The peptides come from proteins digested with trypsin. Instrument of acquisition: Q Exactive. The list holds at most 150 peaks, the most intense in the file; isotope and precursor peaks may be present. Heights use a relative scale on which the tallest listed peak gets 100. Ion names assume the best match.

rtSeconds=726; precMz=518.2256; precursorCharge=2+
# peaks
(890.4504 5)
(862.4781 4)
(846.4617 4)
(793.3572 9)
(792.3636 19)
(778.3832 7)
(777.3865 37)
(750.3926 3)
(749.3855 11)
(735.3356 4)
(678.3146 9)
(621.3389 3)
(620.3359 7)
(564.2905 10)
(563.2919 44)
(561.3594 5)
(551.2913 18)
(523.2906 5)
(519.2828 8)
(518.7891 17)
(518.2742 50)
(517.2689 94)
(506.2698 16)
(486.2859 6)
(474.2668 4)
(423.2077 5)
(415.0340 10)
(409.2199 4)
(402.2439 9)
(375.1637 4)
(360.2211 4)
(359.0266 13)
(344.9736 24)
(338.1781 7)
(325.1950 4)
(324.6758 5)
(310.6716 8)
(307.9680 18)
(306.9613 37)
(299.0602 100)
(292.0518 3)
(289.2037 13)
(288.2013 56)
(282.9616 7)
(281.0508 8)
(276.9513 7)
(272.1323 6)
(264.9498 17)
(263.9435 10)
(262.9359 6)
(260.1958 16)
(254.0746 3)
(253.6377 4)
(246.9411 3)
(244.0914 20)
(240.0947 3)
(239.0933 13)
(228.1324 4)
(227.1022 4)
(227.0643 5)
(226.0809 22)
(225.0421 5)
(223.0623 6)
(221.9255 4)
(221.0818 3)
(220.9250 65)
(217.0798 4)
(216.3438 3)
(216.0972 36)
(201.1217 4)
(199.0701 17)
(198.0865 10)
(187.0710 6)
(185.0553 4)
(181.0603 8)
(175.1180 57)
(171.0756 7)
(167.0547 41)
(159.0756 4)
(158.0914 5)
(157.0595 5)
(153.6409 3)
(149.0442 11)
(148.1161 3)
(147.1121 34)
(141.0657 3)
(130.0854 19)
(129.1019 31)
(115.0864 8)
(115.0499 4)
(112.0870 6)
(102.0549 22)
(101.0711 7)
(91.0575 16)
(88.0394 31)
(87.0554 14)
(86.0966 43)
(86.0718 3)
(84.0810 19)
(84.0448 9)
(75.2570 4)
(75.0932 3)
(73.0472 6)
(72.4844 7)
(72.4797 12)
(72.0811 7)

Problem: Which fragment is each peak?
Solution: y1 175.1180, y2 338.1781, y3 409.2199, y4 506.2698, y5 563.2919, y6 678.3146, y7 735.3356, y8 792.3636, b2 244.0914, y1-17 158.0914, b2-18 226.0809, b2-17 227.0643, a1 87.0554, a2 216.0972, Imm-E-18 84.0448, Imm-E 102.0549, Imm-R-17 112.0870, y5 13C 564.2905

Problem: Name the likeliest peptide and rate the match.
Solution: NEGGN(deam)GPAYR - secure, 99%

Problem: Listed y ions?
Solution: y1, y2, y3, y4, y5, y6, y7 and y8.

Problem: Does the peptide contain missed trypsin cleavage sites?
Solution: Zero.

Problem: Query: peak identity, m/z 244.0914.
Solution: m/z: 244.0914 | Ion: b2 | Description: the first 2 residues (NE), charge 1+

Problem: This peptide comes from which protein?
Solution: Uncharacterized protein (NITMOv2_4282, A0A0K2GIG8), residues 181 to 190.